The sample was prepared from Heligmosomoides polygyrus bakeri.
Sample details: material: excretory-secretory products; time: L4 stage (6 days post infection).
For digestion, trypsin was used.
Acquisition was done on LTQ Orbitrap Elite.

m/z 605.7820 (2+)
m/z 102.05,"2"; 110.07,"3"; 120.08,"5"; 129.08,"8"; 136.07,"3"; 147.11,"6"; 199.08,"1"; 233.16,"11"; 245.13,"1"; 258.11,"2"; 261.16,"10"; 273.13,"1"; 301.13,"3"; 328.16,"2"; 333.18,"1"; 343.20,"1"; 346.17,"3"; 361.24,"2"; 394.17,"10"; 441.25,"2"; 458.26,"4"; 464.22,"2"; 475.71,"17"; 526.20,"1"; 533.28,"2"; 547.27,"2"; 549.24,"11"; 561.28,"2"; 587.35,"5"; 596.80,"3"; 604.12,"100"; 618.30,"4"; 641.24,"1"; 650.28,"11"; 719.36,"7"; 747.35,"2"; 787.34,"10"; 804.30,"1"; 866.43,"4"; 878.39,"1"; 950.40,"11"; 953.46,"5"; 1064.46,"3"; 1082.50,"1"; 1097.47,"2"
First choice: LFYHGEMADK
Assignment confidence: 99%
Modifications: none; Monoisotopic mass: 1209.5488 Da; Mass error: +0.5 ppm; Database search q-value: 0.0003; Precursor neutral mass: 1209.549 Da; Order not fixed by the main ion series: A8-D9
Fragment annotation:
mz,ion
147.11,y1
333.18,y3
464.22,y4
650.28,y6
787.34,y7
394.17,y7^2
950.40,y8
475.71,y8^2
1097.47,y9
549.24,y9^2
261.16,b2
561.28,b4
618.30,b5
747.35,b6
878.39,b7
1064.46,b9
233.16,a2
533.28,a4
273.13,internal YH-28
301.13,internal YH
110.07,H immonium
120.08,F immonium
136.07,Y immonium